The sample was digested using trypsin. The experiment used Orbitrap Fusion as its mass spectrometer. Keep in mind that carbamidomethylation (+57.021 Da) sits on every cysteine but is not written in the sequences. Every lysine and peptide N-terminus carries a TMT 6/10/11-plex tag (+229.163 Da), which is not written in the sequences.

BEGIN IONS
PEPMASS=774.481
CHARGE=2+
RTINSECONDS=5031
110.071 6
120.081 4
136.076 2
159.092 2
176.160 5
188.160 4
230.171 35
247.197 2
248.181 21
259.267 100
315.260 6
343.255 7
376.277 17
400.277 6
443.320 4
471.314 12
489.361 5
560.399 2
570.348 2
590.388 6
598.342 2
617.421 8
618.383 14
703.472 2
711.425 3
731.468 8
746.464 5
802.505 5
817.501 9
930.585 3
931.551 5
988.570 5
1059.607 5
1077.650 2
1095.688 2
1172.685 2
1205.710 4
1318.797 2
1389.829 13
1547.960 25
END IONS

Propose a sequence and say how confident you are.
#1 LGAFIAEGALK: high

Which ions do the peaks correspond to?
mz,ion
120.081,F immonium
230.171,cleaved tag
315.260,a(1)
343.255,b(1)
376.277,y(1)
400.277,b(2)
443.320,a(3)
471.314,b(3)
489.361,y(2)
560.399,y(3)
590.388,a(4)
617.421,y(4)
618.383,b(4)
703.472,a(5)
731.468,b(5)
746.464,y(5)
802.505,b(6)
817.501,y(6)
930.585,y(7)
931.551,b(7)
988.570,b(8)
1059.607,b(9)
1077.650,y(8)
1172.685,b(10)
1205.710,y(10)
1547.960,precursor

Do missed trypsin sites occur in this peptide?
Zero missed sites.

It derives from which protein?
UDP-N-acetylmuramoyl-tripeptide--D-alanyl-D-alanine ligase (murF, P96613), residues 394 to 404.

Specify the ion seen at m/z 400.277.
Peak m/z 400.277 -> b(2): the first 2 residues (LG), charge 1+.

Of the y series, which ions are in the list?
y1, y2, y3, y4, y5, y6, y7, y8 and y10.